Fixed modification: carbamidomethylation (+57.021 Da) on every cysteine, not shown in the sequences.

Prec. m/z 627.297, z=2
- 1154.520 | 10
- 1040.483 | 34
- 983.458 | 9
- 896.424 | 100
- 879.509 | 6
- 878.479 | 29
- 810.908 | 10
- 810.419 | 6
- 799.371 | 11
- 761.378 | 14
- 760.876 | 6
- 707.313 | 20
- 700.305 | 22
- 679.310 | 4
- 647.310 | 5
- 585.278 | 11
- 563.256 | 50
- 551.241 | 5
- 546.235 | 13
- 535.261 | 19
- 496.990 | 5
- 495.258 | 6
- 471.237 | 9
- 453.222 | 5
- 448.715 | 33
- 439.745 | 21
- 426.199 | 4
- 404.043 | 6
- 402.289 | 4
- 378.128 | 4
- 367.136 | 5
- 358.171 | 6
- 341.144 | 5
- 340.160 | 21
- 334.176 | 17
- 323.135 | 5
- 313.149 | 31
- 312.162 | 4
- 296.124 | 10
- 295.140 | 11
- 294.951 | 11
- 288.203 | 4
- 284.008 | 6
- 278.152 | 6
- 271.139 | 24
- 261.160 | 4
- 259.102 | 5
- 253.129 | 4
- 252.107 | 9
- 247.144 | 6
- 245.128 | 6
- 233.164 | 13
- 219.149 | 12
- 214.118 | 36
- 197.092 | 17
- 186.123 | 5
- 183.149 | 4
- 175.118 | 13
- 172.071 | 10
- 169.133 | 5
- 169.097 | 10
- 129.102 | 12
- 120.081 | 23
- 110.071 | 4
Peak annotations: 334.176 is y3, 471.237 is y4, 585.278 is y5, 700.305 is y6, 799.371 is y7, 896.424 is y8, 448.715 is y8^2, 983.458 is y9, 1040.483 is y10, 1154.520 is y11, 214.118 is b2, 271.139 is b3, 358.171 is b4, 453.222 is y4-18, 197.092 is b2-17, 253.129 is b3-18, 340.160 is b4-18, 341.144 is b4-17, 186.123 is a2, 172.071 is int(NG), 245.128 is int(PF), 252.107 is int(NH), 259.102 is int(NGS), 367.136 is int(DNH), 426.199 is int(PVDN), 563.256 is int(PVDNH), 110.071 is Imm-H, 120.081 is Imm-F
Putative peptide: VNGSPVDNHPFA
P(correct): 99%
Runners-up: none
PTMs: none
Monoisotopic mass: 1252.5836 Da
Intensity explained: 59%
Protein's organism: Homo sapiens
Residues whose order the peaks leave open: P10-A12

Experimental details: The sample originates from Homo sapiens. Spectra were acquired by HCD fragmentation.